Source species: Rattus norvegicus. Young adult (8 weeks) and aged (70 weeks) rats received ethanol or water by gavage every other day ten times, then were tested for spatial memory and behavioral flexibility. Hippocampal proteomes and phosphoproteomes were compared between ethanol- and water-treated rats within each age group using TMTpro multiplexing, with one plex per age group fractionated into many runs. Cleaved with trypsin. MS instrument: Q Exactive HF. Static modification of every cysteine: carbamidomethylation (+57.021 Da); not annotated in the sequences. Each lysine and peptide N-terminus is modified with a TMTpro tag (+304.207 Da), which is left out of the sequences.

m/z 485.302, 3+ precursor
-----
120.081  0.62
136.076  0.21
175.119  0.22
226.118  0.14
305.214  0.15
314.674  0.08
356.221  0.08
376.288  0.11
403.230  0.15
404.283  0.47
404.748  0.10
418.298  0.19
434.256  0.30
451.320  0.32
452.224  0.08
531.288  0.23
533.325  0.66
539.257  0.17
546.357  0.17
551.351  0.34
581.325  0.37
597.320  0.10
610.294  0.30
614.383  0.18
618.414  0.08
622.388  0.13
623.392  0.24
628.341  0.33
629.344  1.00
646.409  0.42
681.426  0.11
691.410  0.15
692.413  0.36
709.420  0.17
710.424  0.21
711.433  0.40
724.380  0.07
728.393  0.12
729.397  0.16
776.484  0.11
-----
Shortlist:
1) LDLPPYK - 0.99
Modifications: only the fixed ones
Formula: C57[13C]14H114N10[15N]4O17
Monoisotopic mass: 1452.8837 Da
Share of listed intensity explained: 29%
Backbone bonds with an ion: 6 of 6
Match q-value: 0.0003
Neutral mass: 1452.884 Da
Stretches of unproven order: none
Marked peaks: 533.33 (b_2), 646.41 (b_3), 711.43 (y_3), 451.32 (y_1), 136.08 (imm Y), 418.30 (b_1), 614.38 (y_2), 305.21 (intact tag), 404.75 (y_4²⁺), 618.41 (a_3), 356.22 (y_3²⁺)
Probably mixed in: VFASLPQVER [z=3] - 175.12 (y_1), 403.23 (y_3), 531.29 (y_4), 551.35 (b_2), 622.39 (b_3), 628.34 (y_5), 709.42 (b_4)